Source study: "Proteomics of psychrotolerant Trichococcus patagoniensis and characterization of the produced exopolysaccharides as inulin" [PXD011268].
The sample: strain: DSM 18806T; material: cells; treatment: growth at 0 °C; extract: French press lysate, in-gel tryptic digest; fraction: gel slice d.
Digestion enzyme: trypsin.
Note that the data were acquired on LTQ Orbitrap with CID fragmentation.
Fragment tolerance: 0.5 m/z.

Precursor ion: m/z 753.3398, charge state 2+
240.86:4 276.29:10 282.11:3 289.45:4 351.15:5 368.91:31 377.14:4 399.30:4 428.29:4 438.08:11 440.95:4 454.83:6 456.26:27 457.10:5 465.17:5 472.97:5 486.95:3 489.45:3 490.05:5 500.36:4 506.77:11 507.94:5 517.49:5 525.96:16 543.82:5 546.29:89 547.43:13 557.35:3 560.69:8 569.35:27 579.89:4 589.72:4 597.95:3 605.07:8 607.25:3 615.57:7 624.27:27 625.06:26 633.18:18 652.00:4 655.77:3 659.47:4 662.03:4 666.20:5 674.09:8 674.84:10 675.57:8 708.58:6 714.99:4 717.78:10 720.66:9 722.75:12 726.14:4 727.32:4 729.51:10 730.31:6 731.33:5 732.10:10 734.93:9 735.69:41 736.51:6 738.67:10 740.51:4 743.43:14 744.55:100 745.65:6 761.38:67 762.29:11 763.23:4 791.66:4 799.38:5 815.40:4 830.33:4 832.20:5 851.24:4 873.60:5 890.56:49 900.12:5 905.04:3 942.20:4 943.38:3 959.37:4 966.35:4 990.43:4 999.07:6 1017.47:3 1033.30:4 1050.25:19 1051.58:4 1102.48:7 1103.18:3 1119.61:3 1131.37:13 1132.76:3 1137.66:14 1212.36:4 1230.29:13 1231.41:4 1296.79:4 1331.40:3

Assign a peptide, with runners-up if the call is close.
[Gln->pyro-Glu]-QEQSC[Carbamidomethyl]ESKGNVTR
Confidence: secure
Competing matches: none close

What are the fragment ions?
276.29 y2 +TR
489.45 y4 +NV
546.29 y5 +G
761.38 y7 +SK
890.56 y8 +E
1050.25 y9 +C[Carbamidomethyl]
525.96 y9^2
1137.66 y10 +S
569.35 y10^2
633.18 y11^2 +Q
368.91 b3 +[Gln->pyro-Glu]-QEQ
456.26 b4 +S
832.20 b7 +C[Carbamidomethyl]ES
1017.47 b9 +KG
1131.37 b10 +N
1230.29 b11 +V
1331.40 b12 +T
743.43 y7-H2O
624.27 y11-H2O^2
351.15 b3-H2O
438.08 b4-H2O
727.32 b6-H2O
428.29 a4
744.55 prec-H2O^2
457.10 b4 M+1
547.43 y5 M+1
762.29 y7 M+1
1231.41 b11 M+1

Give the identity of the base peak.
The annotation at m/z 744.55 is prec-H2O^2, which stands for the whole peptide after loss of water.

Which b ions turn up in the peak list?
b3, b4, b7, b9, b10, b11 and b12.